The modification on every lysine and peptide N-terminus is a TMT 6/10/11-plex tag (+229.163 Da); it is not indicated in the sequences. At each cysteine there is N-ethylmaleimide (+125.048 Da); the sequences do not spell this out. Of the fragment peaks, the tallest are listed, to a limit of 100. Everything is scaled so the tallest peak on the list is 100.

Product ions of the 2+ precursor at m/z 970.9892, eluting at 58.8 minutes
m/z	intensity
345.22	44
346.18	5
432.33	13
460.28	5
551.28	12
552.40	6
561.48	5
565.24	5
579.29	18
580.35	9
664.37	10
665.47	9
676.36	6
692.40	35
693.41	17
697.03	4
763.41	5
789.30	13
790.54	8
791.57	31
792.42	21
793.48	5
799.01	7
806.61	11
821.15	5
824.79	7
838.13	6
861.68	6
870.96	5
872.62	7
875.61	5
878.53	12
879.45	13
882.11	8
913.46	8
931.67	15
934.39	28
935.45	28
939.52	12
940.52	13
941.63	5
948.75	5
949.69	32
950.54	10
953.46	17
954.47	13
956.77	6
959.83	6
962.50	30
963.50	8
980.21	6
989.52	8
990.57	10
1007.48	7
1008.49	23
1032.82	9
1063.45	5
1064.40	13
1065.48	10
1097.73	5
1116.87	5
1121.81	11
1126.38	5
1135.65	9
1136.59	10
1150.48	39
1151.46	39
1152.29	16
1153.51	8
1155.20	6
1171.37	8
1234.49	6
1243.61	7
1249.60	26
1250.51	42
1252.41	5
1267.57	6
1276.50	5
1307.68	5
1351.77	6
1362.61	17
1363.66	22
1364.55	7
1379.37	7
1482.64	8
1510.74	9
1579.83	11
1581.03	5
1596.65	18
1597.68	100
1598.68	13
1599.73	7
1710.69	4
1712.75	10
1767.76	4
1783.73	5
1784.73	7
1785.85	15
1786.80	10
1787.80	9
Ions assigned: y4 (460.28), y9 (934.39), y10 (1063.45), y11 (1150.48), y13 (1362.61), y15++ (799.01), b2 (432.33), b3 (579.29), b5 (791.57), b6 (878.53), b7 (1007.48), b8 (1064.40), b9 (1135.65), y7-NH3 (789.30), b7-H2O (989.52), a3 (551.28), a4 (664.37), a5 (763.41), y3 or b1 (345.22), b4 or y6 (692.40), y12 or b10 (1249.60), y15-NH3 or b13-NH3 (1579.83), b13 or y15 (1596.65), b3 M+1 (580.35), b8 M+1 (1065.48)
Ranked matches: {"DSFIVSEGANTMDIGR": "99%"}
Mods: only the fixed ones
Elemental formula: C79[13C]4H134N21[15N]O29S
Calculated mass: 1939.9512 Da
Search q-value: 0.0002
Species: Mus musculus
Order not shown by the fragments: I4-V5, N10-M12, D13-R16

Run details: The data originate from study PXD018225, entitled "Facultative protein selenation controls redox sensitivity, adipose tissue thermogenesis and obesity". The sample was obtained from Mus musculus. The digest was prepared with trypsin. For these measurements the instrument was LTQ Orbitrap Velos and fragmentation was done by CID. Expect fragment mass errors of up to 0.5 m/z.